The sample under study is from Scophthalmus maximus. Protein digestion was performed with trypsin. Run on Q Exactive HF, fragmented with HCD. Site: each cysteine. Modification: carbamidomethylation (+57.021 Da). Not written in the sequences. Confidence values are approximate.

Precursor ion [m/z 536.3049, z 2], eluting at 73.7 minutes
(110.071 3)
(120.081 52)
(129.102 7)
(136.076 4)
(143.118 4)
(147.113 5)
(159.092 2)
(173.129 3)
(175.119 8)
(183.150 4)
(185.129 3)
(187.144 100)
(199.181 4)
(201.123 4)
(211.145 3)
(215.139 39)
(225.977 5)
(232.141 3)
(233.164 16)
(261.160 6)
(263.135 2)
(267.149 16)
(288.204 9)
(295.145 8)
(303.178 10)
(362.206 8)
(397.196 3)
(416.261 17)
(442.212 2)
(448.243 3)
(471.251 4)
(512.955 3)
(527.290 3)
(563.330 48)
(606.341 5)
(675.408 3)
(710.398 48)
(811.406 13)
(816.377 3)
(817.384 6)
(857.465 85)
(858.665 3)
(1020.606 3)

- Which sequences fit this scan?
  TLFFFIAGR
Confidence: 99%

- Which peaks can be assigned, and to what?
  120.081 (F immonium) | 175.119 (y1+) | 185.129 (int IA) | 187.144 (a2+) | 215.139 (b2+) | 232.141 (y2+) | 233.164 (int LF-CO) | 261.160 (int LF) | 267.149 (int FF-CO) | 295.145 (int FF) | 303.178 (y3+) | 362.206 (b3+) | 416.261 (y4+) | 442.212 (int FFF) | 563.330 (y5+) | 710.398 (y6+) | 857.465 (y7+)

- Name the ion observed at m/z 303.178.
  That's y3+ at m/z 303.178, in other words the last 3 residues (AGR), charge 1+.

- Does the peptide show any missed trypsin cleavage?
  Zero.

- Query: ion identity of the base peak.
  That peak, m/z 187.144, is a2+: the first 2 residues (TL), charge 1+, minus CO.

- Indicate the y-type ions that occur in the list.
  y1, y2, y3, y4, y5, y6 and y7.